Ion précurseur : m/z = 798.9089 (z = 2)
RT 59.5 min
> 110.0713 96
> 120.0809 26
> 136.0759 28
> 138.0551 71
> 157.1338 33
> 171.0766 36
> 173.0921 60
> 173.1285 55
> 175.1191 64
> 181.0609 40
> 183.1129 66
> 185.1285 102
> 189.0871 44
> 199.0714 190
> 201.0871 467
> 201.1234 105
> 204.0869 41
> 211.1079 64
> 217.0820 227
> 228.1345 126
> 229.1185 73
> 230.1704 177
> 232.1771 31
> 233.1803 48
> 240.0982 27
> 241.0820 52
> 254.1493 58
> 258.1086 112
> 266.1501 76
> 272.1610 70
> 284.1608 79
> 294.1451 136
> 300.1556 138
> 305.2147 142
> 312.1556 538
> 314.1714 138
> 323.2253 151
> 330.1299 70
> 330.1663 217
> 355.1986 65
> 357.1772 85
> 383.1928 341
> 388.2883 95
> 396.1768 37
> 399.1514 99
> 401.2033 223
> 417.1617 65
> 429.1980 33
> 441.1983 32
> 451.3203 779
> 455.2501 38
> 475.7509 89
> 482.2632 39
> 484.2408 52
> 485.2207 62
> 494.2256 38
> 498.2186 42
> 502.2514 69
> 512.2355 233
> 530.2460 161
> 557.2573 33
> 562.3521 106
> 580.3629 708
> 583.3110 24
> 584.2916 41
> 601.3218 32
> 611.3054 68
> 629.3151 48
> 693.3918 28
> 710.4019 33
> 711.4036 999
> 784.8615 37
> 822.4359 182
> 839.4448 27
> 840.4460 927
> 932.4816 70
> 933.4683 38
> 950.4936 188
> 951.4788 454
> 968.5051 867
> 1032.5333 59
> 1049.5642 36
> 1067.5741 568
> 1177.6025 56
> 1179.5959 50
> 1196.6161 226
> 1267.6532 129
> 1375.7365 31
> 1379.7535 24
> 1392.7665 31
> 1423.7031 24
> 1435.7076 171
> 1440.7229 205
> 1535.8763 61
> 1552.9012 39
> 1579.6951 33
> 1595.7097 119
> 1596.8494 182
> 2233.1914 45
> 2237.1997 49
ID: ESIAEVQEMEK[TMTpro] (prob. 99%)
Modifications: a TMTpro tag on K11
Elemental formula: C61[13C]7H114N14[15N]2O25S
Mass error: -0.3 ppm
Matched intensity: 76%
Stretches of unproven order: E1-S2
Fragment assignments:
- 157.1338: int. IA-CO
- 173.0921: int. AE-CO
- 173.1285: int. SI-CO
- 183.1129: int. SI-H2O
- 185.1285: int. IA
- 189.0871: a2+
- 199.0714: b2-H2O+
- 201.0871: int. AE
- 201.1234: int. SI
- 211.1079: int. EV-H2O
- 217.0820: b2+
- 228.1345: int. VQ
- 229.1185: int. EV
- 240.0982: int. QE-H2O
- 254.1493: int. SIA-H2O
- 258.1086: int. QE
- 272.1610: int. SIA
- 300.1556: int. AEV
- 305.2147: cleaved tag
- 312.1556: b3-H2O+
- 314.1714: int. IAE
- 330.1663: b3+
- 357.1772: int. EVQ
- 383.1928: b4-H2O+
- 401.2033: b4+
- 451.3203: y1+
- 475.7509: y5-H2O++
- 502.2514: a5+
- 512.2355: b5-H2O+
- 530.2460: b5+
- 562.3521: y2-H2O+
- 580.3629: y2+
- 601.3218: a6+
- 611.3054: b6-H2O+
- 629.3151: b6+
- 693.3918: y3-H2O+
- 711.4036: y3+
- 822.4359: y4-H2O+
- 840.4460: y4+
- 950.4936: y5-H2O+
- 951.4788: y5-NH3+
- 968.5051: y5+
- 1049.5642: y6-H2O+
- 1067.5741: y6+
- 1179.5959: y7-NH3+
- 1196.6161: y7+
- 1267.6532: y8+

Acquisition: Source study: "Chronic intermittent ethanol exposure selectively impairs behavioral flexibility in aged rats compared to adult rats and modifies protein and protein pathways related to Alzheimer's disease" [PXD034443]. The origin of the sample is Rattus norvegicus. Experimental condition: material: hippocampus; time: young adult (8 weeks old at start); tmt mix: ethanol gavage and water gavage rats; fraction: 1. enzyme=trypsin. The peptides were measured on Q Exactive HF.